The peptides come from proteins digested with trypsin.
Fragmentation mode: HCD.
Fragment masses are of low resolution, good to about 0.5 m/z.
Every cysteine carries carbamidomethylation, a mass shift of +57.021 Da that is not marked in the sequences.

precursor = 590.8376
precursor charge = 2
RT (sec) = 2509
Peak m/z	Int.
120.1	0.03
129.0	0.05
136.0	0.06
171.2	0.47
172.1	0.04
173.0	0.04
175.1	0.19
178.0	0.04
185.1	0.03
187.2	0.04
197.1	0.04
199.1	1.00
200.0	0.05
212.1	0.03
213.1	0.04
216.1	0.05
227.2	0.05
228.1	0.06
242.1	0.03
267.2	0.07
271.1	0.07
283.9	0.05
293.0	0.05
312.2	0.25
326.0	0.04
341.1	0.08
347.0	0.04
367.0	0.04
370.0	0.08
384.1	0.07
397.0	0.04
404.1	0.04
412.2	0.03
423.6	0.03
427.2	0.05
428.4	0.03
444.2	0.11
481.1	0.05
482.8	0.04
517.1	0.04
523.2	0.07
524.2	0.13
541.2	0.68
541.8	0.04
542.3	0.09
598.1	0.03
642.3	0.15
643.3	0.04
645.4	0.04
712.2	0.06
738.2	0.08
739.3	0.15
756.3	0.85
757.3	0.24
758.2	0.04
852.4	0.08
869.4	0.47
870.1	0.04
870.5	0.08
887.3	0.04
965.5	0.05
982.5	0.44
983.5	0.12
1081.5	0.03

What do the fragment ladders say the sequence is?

Precursor neutral mass is 1179.661 Da (m/z 590.8376, charge state 2+).

The y-ion series, read from the C-terminus, with a start of 19.018 (water plus a proton):
y1 175.1: +156.1 = R
y3 347.0: +171.9 = a gap consistent with A + T, or D + G
y4 444.2: +97.2 = P
y5 541.2: +97.0 = P
y6 642.3: +101.1 = T
y7 756.3: +114.0 = N
y8 869.4: +113.1 = L/I
y9 982.5: +113.1 = L/I
y10 1081.5: +99.0 = V
End of the y ladder to MH+: 99.2 = V

b ions in order from the N-terminus, measured from a proton (1.007):
b2 199.1: +198.1 = a gap consistent with P + T, or V + V
b3 312.2: +113.1 = L/I

These steps get as far as VVLLNTPP[gap 171.9]R, leaving the gaps open. Mass does not tell L from I, so L stands for either.

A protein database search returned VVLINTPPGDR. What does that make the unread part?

Gap 171.9 -> GD (172.048)
Its calculated mass is 1179.661 Da, and the precursor gives 1179.661.

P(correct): 0.99
Labelled peaks: 171.2 is a2, 175.1 is y1, 199.1 is b2, 271.1 is y5^2, 312.2 is b3, 347.0 is y3, 427.2 is y4-NH3, 444.2 is y4, 523.2 is y5-H2O, 524.2 is y5-NH3, 541.2 is y5, 642.3 is y6, 643.3 is y6 M+1, 739.3 is y7-NH3, 756.3 is y7, 757.3 is y7 M+1, 852.4 is y8-NH3, 869.4 is y8, 965.5 is y9-NH3, 982.5 is y9, 983.5 is y9 M+1, 1081.5 is y10